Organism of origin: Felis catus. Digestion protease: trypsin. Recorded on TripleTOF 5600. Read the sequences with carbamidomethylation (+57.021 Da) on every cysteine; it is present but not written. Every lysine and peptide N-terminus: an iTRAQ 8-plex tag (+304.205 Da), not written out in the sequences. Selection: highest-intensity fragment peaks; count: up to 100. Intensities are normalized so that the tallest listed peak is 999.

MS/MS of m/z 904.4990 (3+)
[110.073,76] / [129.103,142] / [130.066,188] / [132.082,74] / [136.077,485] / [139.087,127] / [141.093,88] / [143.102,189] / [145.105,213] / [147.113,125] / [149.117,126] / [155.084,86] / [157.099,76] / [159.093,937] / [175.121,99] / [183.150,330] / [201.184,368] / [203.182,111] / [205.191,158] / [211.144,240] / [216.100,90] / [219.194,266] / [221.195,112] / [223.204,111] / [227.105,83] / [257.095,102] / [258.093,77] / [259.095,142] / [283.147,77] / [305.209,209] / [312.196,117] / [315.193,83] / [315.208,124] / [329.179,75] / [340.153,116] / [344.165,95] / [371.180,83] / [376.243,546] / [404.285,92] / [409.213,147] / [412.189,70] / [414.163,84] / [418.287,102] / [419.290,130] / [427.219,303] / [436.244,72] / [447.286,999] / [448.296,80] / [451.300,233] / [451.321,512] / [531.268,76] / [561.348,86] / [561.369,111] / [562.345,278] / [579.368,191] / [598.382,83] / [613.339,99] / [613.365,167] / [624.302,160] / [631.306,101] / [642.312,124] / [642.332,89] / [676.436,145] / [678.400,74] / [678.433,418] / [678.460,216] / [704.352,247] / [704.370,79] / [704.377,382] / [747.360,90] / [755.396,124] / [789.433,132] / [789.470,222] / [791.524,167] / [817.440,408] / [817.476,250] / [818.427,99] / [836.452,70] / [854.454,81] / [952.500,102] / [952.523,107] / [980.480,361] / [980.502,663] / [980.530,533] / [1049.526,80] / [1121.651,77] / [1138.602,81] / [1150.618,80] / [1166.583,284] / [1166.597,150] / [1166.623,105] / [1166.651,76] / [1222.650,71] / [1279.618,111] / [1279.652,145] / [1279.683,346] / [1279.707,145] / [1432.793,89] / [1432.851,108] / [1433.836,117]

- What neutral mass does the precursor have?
  2710.475 Da, the result of (m/z minus 1.00728) times 3.

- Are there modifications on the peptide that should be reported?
  No.

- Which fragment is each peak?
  {"136.077": "Y immonium", "159.093": "W immonium", "329.179": "internal SQI", "376.243": "b1", "419.290": "a2", "427.219": "internal PLTD", "447.286": "b2", "451.321": "y1", "561.369": "y2-18", "562.345": "y2-17", "579.368": "y2", "642.312": "internal PLTDSQ", "678.433": "y3", "704.370": "b4", "791.524": "y4", "817.440": "b5", "952.523": "a6", "980.530": "b6", "1121.651": "y7", "1138.602": "a7", "1166.597": "b7", "1279.683": "b8", "1432.851": "y10"}

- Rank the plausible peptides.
  AAPCIYWLPLTDSQIVQK, secure, 99%